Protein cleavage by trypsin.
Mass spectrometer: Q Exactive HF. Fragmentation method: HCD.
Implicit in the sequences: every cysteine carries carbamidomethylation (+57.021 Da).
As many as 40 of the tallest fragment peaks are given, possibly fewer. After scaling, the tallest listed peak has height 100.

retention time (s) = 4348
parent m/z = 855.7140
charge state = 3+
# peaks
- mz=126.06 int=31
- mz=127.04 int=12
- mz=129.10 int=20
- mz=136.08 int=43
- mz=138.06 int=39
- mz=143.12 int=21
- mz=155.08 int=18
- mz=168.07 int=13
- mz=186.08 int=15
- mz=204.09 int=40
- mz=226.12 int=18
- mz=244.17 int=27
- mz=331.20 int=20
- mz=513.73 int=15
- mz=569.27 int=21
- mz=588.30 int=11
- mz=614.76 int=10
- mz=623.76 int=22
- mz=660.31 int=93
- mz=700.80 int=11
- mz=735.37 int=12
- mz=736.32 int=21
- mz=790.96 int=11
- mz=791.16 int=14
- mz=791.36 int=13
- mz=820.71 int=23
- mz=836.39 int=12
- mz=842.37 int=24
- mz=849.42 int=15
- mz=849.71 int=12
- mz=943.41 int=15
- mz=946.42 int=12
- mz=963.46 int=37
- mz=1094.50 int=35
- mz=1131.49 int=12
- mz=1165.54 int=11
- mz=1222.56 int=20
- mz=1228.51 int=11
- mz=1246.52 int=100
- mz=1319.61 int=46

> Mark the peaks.
129.10: y1-H2O | 155.08: internal-PG | 226.12: internal-PGA | 244.17: y2 | 331.20: y3 | 513.73: b10-H2O 2+ | 569.27: b5 | 588.30: y5 | 614.76: b12-H2O 2+ | 623.76: b12 2+ | 660.31: y12 2+ | 700.80: b14 2+ | 735.37: y6 | 736.32: b15 2+ | 842.37: b8 | 849.42: y7 | 849.71: prec-H2O 3+ | 943.41: b9 | 946.42: y8-NH3 | 963.46: y8 | 1094.50: y9 | 1131.49: b11 | 1165.54: y10 | 1222.56: y11 | 1228.51: b12-H2O | 1246.52: b12 | 1319.61: y12

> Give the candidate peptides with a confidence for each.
{"RPAEN[+0.9840]GTDTTSDPGAMNNFEQSPK": "95%"}

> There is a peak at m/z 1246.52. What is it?
m/z 1246.52, ion b12, the first 12 residues (RPAENGTDTTSD), charge 1+.

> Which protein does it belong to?
FERM domain-containing protein (A0A8R2R863), residues 460 to 483; it is shared, with other genes numbering 8.